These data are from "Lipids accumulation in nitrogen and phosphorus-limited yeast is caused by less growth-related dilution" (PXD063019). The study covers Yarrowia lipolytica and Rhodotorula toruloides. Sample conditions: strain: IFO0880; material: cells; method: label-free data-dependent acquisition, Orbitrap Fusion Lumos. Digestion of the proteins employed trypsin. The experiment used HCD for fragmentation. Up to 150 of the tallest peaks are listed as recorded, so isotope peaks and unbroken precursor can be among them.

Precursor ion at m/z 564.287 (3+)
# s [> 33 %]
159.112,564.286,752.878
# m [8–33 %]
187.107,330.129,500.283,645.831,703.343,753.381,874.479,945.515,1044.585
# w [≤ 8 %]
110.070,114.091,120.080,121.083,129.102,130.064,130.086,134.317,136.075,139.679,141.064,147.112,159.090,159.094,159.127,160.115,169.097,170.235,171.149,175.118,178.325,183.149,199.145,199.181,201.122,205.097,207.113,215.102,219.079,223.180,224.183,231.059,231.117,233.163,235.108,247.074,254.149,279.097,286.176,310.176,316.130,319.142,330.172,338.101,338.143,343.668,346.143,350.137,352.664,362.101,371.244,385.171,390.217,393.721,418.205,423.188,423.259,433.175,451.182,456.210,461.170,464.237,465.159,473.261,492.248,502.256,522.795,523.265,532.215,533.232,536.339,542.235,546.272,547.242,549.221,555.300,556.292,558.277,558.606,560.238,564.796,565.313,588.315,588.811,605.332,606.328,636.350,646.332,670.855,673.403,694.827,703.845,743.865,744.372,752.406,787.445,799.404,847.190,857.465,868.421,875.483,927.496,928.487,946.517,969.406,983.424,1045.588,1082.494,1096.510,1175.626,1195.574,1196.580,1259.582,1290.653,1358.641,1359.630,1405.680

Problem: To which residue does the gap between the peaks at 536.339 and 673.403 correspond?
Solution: The gap equals 137.064 and corresponds to histidine (H), which has a residue mass of 137.059.

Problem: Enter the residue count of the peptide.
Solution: The peptide is 15 residues long.

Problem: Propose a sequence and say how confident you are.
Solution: SVVDDMVASNHLLYK
Confidence: 0.99
Alternative assignments: -

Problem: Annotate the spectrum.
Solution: 564.286 p+++, 159.112 a2, 752.878 y13++, 945.515 y8, 187.107 b2, 703.343 y12++, 753.381 y13++ M+1, 1044.585 y9, 874.479 y7, 330.129 int VDD, 645.831 y11++, 461.170 int VDDM, 310.176 y2, 147.112 y1, 362.101 int DDM, 946.517 y8 M+1, 703.845 y12++ M+1, 588.315 y10++, 423.259 y3, 522.795 y9++, 473.261 y8++, 136.075 immonium Y, 787.445 y6, 1290.653 y11, 129.102 y1-H2O, 1175.626 y10, 536.339 y4, 673.403 y5, 743.865 y13-H2O++, 130.086 y1-NH3, 215.102 int VD, 875.483 y7 M+1, 247.074 int DM, 286.176 b3, 927.496 y8-H2O, 646.332 y11++ M+1, 219.079 int DM-CO, 160.115 a2 M+1, 928.487 y8-NH3, 346.143 int DMV, 1045.588 y9 M+1, 110.070 immonium H, 694.827 y12-NH3++, 231.059 int DD, 1405.680 y12, 231.117 int MV, 502.256 y13+++, 169.097 b2-H2O, 744.372 y13-H2O++ M+1, 588.811 y10++ M+1, 171.149 int VV-CO, 199.145 int VV